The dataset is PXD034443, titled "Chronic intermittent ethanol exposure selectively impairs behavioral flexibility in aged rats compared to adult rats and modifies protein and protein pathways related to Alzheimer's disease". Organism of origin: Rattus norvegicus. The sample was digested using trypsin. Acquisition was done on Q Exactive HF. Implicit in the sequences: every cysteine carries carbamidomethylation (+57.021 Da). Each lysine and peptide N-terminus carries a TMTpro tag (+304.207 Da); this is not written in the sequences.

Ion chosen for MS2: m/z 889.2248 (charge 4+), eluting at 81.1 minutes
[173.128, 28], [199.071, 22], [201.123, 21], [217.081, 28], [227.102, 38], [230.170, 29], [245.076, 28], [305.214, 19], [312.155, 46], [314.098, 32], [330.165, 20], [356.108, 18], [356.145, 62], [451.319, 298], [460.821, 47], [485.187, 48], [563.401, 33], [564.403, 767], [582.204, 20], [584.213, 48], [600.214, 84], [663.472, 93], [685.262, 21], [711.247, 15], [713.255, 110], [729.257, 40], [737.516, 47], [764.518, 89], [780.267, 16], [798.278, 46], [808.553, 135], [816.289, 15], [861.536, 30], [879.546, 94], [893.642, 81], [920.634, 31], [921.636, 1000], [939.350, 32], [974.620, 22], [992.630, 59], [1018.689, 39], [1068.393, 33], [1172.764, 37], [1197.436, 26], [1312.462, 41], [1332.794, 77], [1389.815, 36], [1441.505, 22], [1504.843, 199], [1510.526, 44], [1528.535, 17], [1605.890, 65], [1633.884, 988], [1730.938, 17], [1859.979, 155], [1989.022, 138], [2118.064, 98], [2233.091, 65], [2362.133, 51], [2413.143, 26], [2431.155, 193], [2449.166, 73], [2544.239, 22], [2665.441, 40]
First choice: KAIPPGCGDEPEEEDESILDTVIK [0.99]
Chemical formula: C136[13C]21H256N30[15N]6O53S | Monoisotopic mass: 3552.8691 Da | Mass error: +0.3 ppm | Share of listed intensity explained: 89% | Bonds covered: 22 of 23 | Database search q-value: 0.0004 | Organism: Rattus norvegicus
Fragment annotation:
173.128 → int SI-CO
199.071 → int ES-H2O
201.123 → int SI
217.081 → int ES
227.102 → int EP
245.076 → int DE
305.214 → tag ion
312.155 → int ESI-H2O
330.165 → int ESI
356.145 → int EPE
451.319 → y1+
485.187 → int EPEE
564.403 → y2+
584.213 → int PPGCGD
600.214 → int PEEED
663.472 → y3+
729.257 → int PEEEDE
737.516 → b1+
764.518 → y4+
808.553 → b2+
861.536 → y5-H2O+
879.546 → y5+
893.642 → a3+
921.636 → b3+
974.620 → y6-H2O+
992.630 → y6+
1018.689 → b4+
1172.764 → b6+
1332.794 → b7+
1389.815 → b8+
1504.843 → b9+
1605.890 → a10+
1633.884 → b10+
1730.938 → b11+
1859.979 → b12+
1989.022 → b13+
2118.064 → b14+
2233.091 → b15+
2362.133 → b16+
2431.155 → b17-H2O+
2449.166 → b17+
2544.239 → b18-H2O+